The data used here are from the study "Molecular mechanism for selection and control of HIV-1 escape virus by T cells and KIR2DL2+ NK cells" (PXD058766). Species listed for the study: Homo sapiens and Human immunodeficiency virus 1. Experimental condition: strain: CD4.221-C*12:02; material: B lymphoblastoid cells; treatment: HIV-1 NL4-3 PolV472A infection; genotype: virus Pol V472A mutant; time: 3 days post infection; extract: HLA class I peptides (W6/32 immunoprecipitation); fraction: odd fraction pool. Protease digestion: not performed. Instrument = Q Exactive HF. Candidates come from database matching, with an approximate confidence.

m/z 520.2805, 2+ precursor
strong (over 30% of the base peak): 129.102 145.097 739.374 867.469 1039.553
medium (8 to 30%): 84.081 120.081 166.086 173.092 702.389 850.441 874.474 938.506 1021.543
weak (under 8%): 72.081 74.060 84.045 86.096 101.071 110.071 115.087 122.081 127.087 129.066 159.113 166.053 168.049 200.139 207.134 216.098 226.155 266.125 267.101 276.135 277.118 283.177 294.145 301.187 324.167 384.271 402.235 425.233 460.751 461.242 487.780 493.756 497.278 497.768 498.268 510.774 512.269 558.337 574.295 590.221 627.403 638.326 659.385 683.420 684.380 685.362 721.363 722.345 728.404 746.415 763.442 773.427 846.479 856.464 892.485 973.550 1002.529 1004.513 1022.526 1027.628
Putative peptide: TAKTRTSQF (secure, 99%)
Modifications: none; Monoisotopic mass: 1038.5458 Da; Explained intensity: 70%; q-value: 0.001; Measured neutral mass: 1038.546 Da
Annotated peaks: y1 166.086 | y2 294.145 | y5 638.326 | y6 739.374 | y7 867.469 | y8 938.506 | b2 173.092 | b3 301.187 | b4 402.235 | b5 558.337 | b6 659.385 | b7 746.415 | b8 874.474 | y2-H2O 276.135 | y2-NH3 277.118 | y6-H2O 721.363 | y6-NH3 722.345 | y7-NH3 850.441 | y7-H2O++ 425.233 | y8-H2O++ 460.751 | y8-NH3++ 461.242 | b3-H2O 283.177 | b7-H2O 728.404 | b8-H2O 856.464 | a1 74.060 | a2 145.097 | a8 846.479 | precursor 1039.553 | int(AK) 200.139 | int(SQ) 216.098 | immonium Q-NH3 84.045 | immonium K-NH3 84.081 | immonium Q 101.071 | immonium F 120.081